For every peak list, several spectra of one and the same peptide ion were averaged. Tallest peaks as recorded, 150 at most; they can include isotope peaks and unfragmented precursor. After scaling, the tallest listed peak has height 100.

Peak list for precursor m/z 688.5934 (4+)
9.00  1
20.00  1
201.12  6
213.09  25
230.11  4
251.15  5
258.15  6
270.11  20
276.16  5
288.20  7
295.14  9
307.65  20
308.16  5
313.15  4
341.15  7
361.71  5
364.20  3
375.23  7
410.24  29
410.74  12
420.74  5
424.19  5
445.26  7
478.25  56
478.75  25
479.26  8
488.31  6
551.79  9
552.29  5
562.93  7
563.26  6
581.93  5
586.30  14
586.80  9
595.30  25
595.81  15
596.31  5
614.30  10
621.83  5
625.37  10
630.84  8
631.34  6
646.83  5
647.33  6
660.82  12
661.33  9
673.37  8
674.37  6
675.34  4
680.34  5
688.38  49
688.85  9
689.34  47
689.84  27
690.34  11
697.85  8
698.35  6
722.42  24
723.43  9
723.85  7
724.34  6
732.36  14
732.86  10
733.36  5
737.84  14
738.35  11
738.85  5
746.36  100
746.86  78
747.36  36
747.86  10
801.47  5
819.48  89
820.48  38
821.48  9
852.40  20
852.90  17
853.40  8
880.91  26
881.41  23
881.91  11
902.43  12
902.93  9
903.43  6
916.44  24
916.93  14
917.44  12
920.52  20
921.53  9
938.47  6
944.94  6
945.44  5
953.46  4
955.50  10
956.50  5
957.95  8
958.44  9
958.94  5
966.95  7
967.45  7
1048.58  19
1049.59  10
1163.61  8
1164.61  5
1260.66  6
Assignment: RRGEDIIDFSMGNPDGATPPHIVEK 0.99
Modifications: none | Elemental formula: C118H187N35O39S | Monoisotopic mass: 2750.3446 Da | Bond coverage: 18 of 24 | Protein: Glutamate-pyruvate aminotransferase AlaC (alaC, P77434) | Order not fixed by the main ion series: R1-D5, G12-N13, E24-K25
Fragment ions: internal-PD = 213.09, internal-GAT = 230.11, internal-HI = 251.15, y2-H2O = 258.15, internal-PDG = 270.11, y2 = 276.16, b5++ = 307.65, b5++ isotope = 308.16, internal-PDGA = 341.15, y6++ = 361.71, b6++ = 364.20, y3 = 375.23, y7++ = 410.24, y7++ isotope = 410.74, b7++ = 420.74, internal-PPHI = 445.26, b8++ = 478.25, b8++ isotope = 478.75, internal-HIVE = 479.26, y4 = 488.31, b9++ = 551.79, b9++ isotope = 552.29, b10-H2O++ = 586.30, b10-H2O++ isotope = 586.80, b10++ = 595.30, b10++ isotope = 595.81, b10++ 2nd isotope = 596.31, b5 = 614.30, y12-H2O++ = 621.83, y5 = 625.37, y12++ = 630.84, y12++ isotope = 631.34, b11++ = 660.82, b11++ isotope = 661.33, internal-PPHIVE = 673.37, internal-PPHIVE isotope = 674.37, y6 = 722.42, y6 isotope = 723.43, b13-NH3++ = 737.84, b13-NH3++ isotope = 738.35, b13-NH3++ 2nd isotope = 738.85, b13++ = 746.36, b13++ isotope = 746.86, b13++ 2nd isotope = 747.36, b13++ 3rd isotope = 747.86, y7-H2O = 801.47, y7 = 819.48, y7 isotope = 820.48, y7 2nd isotope = 821.48, b15++ = 852.40, b15++ isotope = 852.90, b15++ 2nd isotope = 853.40, b16++ = 880.91, b16++ isotope = 881.41, b16++ 2nd isotope = 881.91, y8 = 920.52, y8 isotope = 921.53, b8-NH3 = 938.47, b8 = 955.50, b8 isotope = 956.50, b18-H2O++ = 957.95, b18-H2O++ isotope = 958.44, b18-H2O++ 2nd isotope = 958.94, b18++ = 966.95, b18++ isotope = 967.45, y10 = 1048.58, y10 isotope = 1049.59, y11 = 1163.61, y11 isotope = 1164.61, y12 = 1260.66

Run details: Material from Escherichia coli was analysed. Acquired with HCD fragmentation.